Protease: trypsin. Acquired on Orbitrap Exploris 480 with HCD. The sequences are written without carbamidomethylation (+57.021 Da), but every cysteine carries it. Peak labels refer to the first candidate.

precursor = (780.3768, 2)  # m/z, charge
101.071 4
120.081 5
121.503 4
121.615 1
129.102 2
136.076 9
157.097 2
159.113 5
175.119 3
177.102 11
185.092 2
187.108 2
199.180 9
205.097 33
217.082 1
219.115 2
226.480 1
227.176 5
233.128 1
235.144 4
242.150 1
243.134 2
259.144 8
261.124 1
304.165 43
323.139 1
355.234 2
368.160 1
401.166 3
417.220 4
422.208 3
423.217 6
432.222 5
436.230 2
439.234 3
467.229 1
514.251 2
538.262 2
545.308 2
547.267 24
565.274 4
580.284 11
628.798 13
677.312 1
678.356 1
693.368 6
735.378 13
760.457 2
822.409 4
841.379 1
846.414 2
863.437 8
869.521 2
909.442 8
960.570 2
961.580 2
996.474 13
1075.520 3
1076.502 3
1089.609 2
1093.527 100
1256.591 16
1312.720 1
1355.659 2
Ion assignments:
y1 175.119
y4 417.220
y5 580.284
y6 693.368
y7 822.409
y8 909.442
y9 996.474
y10 1093.527
y10^2 547.267
y11 1256.591
y11^2 628.798
y12 1355.659
b2 205.097
b3 304.165
b4 467.229
y10-H2O 1075.520
y10-NH3 1076.502
y10-H2O^2 538.262
a2 177.102
a4 439.234
int. PS-CO 157.097
int. PS 185.092
int. SE 217.082
int. YP-CO 233.128
int. EI 243.134
int. YP 261.124
int. PSSE 401.166
int. PSSEI 514.251
int. PSSEIY 677.312
Imm-Q 101.071
Imm-F 120.081
Imm-Y 136.076
Best hit: GFVYPSSEIYGGQR
Confidence in the match: very strong, 99%
Lower-ranked matches: n/a
Calculated monoisotopic mass: 1558.7416 Da | Explained intensity: 76% | Bond coverage: 10 of 13 | Source protein: Glycine--tRNA ligase (glyQS, A0ABY3GS51) | Residues: 17-30 | Taxon: Streptomyces albidoflavus